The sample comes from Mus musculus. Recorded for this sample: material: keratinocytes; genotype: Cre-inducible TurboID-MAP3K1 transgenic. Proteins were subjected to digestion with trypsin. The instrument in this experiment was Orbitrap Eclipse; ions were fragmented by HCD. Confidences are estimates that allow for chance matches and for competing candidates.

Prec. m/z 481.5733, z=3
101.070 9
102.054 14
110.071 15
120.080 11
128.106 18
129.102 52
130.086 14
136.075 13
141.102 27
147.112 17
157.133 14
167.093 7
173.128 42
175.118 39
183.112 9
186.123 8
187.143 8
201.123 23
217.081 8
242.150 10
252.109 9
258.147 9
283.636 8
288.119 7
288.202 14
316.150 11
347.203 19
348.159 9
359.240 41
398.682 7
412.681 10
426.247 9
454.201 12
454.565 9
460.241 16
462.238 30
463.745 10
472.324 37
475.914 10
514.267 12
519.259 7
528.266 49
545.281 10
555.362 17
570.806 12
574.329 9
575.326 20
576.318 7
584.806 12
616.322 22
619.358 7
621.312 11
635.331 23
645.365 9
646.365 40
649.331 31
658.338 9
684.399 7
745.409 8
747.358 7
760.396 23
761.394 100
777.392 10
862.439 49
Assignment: KNH(+57.02)EEEM(+15.99)LALR (40%); or KNHE(+57.02)EEM(+15.99)LALR (30%); or KNHEE(+57.02)EM(+15.99)LALR (10%)
Identified fragments (top candidate): 102.054 = imm. E, 110.071 = imm. H, 175.118 = y1, 283.636 = b4++, 288.202 = y2, 348.159 = b5++, 359.240 = y3, 412.681 = b6++, 460.241 = precursor-CH4SO+++, 472.324 = y4, 555.362 = y5-CH4SO, 619.358 = y5, 684.399 = y6-CH4SO